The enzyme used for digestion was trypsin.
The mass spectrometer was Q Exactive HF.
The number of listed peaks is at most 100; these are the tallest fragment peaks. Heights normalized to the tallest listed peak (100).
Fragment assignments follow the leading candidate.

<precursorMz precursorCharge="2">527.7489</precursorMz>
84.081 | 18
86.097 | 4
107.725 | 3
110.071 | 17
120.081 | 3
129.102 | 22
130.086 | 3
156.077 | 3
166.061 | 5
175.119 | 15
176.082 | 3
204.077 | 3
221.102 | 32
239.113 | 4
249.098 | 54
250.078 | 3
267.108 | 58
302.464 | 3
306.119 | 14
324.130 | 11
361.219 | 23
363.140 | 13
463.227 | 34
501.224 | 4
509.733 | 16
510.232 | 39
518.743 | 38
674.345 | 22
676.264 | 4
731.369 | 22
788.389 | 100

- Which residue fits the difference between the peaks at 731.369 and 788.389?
  The match is glycine (G): gap 57.020, residue mass 57.021.

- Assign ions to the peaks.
  175.119  y1
361.219  y3
674.345  y6
731.369  y7
788.389  y8
463.227  y9²⁺
267.108  b2
324.130  b3
249.098  b2-H2O
306.119  b3-H2O
363.140  b4-H2O
676.264  b7-H2O
239.113  a2
518.743  precursor-H2O²⁺
110.071  imm(H)

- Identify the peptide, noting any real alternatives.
  1. EHGGPTDSVR, secure, 99%

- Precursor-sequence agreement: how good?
  Against the calculated m/z of 527.7492, the error is -0.7 ppm.

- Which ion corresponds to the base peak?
  The peak at m/z 788.389 is assigned to y8, which represents the last 8 residues (GGPTDSVR), charge 1+.

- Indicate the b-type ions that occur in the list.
  b2 and b3.